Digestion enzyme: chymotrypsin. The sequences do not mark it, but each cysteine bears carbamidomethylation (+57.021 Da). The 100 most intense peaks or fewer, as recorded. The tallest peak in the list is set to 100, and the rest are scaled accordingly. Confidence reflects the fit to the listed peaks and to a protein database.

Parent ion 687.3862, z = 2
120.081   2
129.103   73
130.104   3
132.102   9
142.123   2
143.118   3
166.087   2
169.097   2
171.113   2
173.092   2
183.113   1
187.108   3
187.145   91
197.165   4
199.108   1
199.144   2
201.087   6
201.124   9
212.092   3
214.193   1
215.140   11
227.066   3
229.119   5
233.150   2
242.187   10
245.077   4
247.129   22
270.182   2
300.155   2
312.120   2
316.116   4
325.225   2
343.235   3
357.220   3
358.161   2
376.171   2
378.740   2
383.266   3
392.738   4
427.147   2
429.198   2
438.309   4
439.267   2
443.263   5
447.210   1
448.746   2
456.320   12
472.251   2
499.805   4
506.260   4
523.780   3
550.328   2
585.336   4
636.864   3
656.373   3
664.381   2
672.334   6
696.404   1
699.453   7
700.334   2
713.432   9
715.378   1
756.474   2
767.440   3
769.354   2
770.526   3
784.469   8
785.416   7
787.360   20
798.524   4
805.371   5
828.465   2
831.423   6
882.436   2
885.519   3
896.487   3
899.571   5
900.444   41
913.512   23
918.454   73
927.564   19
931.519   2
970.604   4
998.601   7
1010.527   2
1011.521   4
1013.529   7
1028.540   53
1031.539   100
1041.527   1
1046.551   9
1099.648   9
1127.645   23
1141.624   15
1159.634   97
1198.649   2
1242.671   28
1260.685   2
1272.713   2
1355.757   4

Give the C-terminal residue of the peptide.
Leucine or isoleucine, written L/I.

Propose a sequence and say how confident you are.
1. TLKISRVEAEDL (very strong)

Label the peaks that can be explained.
y1 132.102, int EA-28 173.092, int IS-18 183.113, a2 187.145, int EA 201.087, int IS 201.124, int LK-28 214.193, b2 215.140, int ED-18 227.066, y2-18 229.119, int LK 242.187, int ED 245.077, y2 247.129, int VEA 300.155, int AED 316.116, b3-18 325.225, b3 343.235, y3-18 358.161, y3 376.171, y4-18 429.198, b4-18 438.309, y4 447.210, b4 456.320, int SRVE 472.251, b9(2+) 499.805, y11(2+) 636.864, b6 699.453, a7 770.526, b7 798.524, y7 831.423, a8 899.571, y8-18 900.444, y8 918.454, b8 927.564, a9 970.604, b9 998.601, y9-18 1013.529, y9 1031.539, a10 1099.648, b10 1127.645, y10-18 1141.624, y10 1159.634, b11 1242.671, y11 1272.713

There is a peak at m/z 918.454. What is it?
m/z 918.454, ion y8, the last 8 residues (SRVEAEDL), charge 1+.

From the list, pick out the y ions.
y1, y2, y3, y4, y7, y8, y9, y10 and y11.